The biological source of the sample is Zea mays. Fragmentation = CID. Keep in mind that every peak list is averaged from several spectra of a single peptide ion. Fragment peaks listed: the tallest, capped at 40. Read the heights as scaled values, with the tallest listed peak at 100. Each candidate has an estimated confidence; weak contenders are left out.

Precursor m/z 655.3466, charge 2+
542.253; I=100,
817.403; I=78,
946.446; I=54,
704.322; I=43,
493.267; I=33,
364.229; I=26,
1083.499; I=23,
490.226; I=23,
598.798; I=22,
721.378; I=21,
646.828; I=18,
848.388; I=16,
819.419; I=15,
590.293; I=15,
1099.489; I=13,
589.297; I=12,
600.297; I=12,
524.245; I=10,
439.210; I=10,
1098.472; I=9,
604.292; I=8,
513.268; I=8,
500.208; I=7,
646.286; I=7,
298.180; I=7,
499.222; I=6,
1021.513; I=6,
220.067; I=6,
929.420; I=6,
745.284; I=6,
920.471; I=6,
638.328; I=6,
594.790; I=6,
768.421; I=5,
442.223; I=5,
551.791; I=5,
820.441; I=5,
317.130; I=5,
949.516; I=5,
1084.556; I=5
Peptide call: LLHELDVSNNR, 99%
Mods: none
Chemical formula: C55H92N18O19
Intensity explained: 70%
Order not shown by the fragments: S8-N9, N10-R11
What each peak is:
542.253; I=100 y9^2+,
817.403; I=78 y7,
946.446; I=54 y8,
704.322; I=43 y6,
493.267; I=33 b4,
364.229; I=26 b3,
1083.499; I=23 y9,
490.226; I=23 y4,
598.798; I=22 y10^2+,
721.378; I=21 b6,
646.828; I=18 precursor-17^2+,
848.388; I=16 ?,
819.419; I=15 ?,
590.293; I=15 ?,
1099.489; I=13 ?,
589.297; I=12 y5,
600.297; I=12 ?,
524.245; I=10 ?,
439.210; I=10 ?,
1098.472; I=9 ?,
604.292; I=8 ?,
513.268; I=8 ?,
500.208; I=7 ?,
646.286; I=7 ?,
298.180; I=7 ?,
499.222; I=6 ?,
1021.513; I=6 b9,
220.067; I=6 ?,
929.420; I=6 y8-17,
745.284; I=6 ?,
920.471; I=6 ?,
638.328; I=6 ?,
594.790; I=6 ?,
768.421; I=5 ?,
442.223; I=5 ?,
551.791; I=5 ?,
820.441; I=5 b7,
317.130; I=5 ?,
949.516; I=5 ?,
1084.556; I=5 ?